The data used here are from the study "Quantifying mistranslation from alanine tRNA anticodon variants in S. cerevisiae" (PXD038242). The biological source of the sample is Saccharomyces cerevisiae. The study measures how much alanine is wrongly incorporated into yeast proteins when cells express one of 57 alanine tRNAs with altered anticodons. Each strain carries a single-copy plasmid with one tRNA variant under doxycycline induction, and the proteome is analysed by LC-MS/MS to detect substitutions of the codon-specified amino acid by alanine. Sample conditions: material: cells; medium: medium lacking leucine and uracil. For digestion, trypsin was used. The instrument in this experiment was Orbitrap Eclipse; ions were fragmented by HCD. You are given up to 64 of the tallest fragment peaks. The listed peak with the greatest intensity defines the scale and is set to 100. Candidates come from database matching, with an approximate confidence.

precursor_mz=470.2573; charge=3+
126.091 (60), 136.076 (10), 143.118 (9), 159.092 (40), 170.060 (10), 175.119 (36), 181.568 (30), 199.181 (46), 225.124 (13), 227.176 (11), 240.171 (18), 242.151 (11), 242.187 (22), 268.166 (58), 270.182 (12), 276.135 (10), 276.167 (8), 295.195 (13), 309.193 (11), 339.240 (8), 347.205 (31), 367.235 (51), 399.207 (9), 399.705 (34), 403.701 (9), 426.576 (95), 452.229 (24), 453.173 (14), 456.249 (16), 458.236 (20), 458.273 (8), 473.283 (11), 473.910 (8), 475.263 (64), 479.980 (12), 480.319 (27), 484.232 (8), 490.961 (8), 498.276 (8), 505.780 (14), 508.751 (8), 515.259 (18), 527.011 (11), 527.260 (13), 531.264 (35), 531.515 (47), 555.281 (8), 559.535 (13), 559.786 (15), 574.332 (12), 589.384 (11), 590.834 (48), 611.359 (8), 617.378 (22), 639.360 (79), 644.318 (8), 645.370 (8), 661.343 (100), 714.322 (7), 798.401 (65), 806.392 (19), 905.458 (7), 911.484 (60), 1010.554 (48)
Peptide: MPK(ac)VIHWQATR
Probability correct: 0.99
Modifications: acetylation on K3; Monoisotopic mass: 1407.7445 Da; Matched intensity: 68%; Protein's organism: Saccharomyces cerevisiae
Assigned peaks: 175.12 is y1; 276.17 is y2; 347.21 is y3; 475.26 is y4; 661.34 is y5; 798.40 is y6; 399.71 is y6(2+); 911.48 is y7; 456.25 is y7(2+); 1010.55 is y8; 505.78 is y8(2+); 590.83 is y9(2+); 639.36 is y10(2+); 426.58 is y10(3+); 399.21 is b3; 498.28 is b4; 611.36 is b5; 458.24 is y4-NH3; 644.32 is y5-NH3; 240.17 is int(PK(ac)-CO); 242.19 is int(K(ac)V-CO); 268.17 is int(PK(ac)); 270.18 is int(K(ac)V); 367.24 is int(PK(ac)V); 480.32 is int(PK(ac)VI); 617.38 is int(PK(ac)VIH); 126.09 is K(ac)-NH3 immonium; 143.12 is K(ac) immonium; 159.09 is W immonium